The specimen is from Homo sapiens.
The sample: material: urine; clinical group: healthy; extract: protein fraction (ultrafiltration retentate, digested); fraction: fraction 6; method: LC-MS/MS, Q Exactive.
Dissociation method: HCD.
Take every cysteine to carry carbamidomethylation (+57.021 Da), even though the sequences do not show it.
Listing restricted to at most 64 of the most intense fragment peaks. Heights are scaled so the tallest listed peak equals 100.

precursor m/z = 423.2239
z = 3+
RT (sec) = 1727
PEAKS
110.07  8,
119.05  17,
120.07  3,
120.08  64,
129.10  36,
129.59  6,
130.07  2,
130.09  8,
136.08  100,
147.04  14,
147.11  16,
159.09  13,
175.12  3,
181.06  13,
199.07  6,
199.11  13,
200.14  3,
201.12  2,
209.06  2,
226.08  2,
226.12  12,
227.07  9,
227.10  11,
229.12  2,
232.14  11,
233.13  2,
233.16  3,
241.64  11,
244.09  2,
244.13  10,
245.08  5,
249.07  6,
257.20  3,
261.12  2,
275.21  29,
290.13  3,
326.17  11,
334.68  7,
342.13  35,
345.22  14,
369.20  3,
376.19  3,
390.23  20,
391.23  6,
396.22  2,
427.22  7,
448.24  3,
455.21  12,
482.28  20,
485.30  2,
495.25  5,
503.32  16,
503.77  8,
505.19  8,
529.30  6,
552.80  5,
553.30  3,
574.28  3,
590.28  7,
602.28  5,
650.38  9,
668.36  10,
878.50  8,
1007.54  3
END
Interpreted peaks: 147.11 (y1), 275.21 (y2), 390.23 (y3), 503.32 (y4), 650.38 (y5), 878.50 (y7), 1007.54 (y8), 552.80 (y9^2), 261.12 (b2), 505.19 (b4), 129.10 (y1-H2O), 130.09 (y1-NH3), 257.20 (y2-H2O), 129.59 (y2-NH3^2), 485.30 (y4-H2O), 233.13 (a2), 199.11 (int(PE-CO)), 201.12 (int(DL-CO)), 227.07 (int(ED-H2O)), 227.10 (int(PE)), 229.12 (int(DL)), 244.13 (int(DK)), 245.08 (int(ED)), 342.13 (int(PED)), 376.19 (int(DLF)), 455.21 (int(PEDL)), 602.28 (int(PEDLF)), 120.08 (imm F), 136.08 (imm Y)
Likeliest peptide: YPEDLFIDKK, 99%
PTMs: none; Elemental formula: C60H90N12O18; Share of listed intensity explained: 64%; From protein: Glypican-3 (GPC3, P51654); Protein's organism: Homo sapiens; Measured neutral mass: 1266.650 Da; Order taken from the database: none